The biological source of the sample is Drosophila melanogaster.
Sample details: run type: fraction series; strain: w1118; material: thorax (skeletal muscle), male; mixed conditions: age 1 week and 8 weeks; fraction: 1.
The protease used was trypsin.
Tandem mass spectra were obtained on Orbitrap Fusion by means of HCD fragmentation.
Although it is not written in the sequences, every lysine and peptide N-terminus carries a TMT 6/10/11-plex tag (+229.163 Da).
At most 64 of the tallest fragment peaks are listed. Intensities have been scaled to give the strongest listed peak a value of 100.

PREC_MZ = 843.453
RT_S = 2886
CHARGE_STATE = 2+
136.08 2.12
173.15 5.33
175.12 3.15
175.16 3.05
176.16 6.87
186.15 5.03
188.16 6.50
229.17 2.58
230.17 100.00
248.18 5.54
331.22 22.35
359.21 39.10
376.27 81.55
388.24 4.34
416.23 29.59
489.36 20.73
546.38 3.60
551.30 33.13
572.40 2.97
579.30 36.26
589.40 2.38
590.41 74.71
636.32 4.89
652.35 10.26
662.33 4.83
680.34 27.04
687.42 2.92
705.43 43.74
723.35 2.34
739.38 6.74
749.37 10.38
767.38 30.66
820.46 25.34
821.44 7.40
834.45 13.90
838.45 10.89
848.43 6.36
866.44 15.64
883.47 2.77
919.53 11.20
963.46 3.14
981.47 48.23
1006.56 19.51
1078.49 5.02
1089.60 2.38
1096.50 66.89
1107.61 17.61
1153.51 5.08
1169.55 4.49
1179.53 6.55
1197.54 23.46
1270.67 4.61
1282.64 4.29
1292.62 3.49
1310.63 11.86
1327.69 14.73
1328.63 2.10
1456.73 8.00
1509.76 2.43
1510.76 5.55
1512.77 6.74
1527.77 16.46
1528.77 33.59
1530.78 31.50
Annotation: 376.27 y1 | 489.36 y2 | 590.41 y3 | 705.43 y4 | 820.46 y5 | 919.53 y6 | 1006.56 y7 | 1107.61 y8 | 1270.67 y9 | 1327.69 y10 | 359.21 b1 | 416.23 b2 | 579.30 b3 | 680.34 b4 | 767.38 b5 | 866.44 b6 | 981.47 b7 | 1096.50 b8 | 1197.54 b9 | 1310.63 b10 | 572.40 y3-H2O | 687.42 y4-H2O | 1089.60 y8-H2O | 662.33 b4-H2O | 749.37 b5-H2O | 848.43 b6-H2O | 963.46 b7-H2O | 1078.49 b8-H2O | 1179.53 b9-H2O | 1292.62 b10-H2O | 331.22 a1 | 388.24 a2 | 551.30 a3 | 652.35 a4 | 739.38 a5 | 838.45 a6 | 1169.55 a9 | 1282.64 a10 | 834.45 prec-H2O 2+ | 136.08 imm. Y | 230.17 intact tag
Candidate sequences:
1. EGYTSVDDTIK, 0.99
Formula: C68[13C]8H122N14[15N]2O26
Theoretical neutral mass: 1684.8925 Da
Intensity explained: 84%
Taxon: Drosophila melanogaster
Order taken from the database: none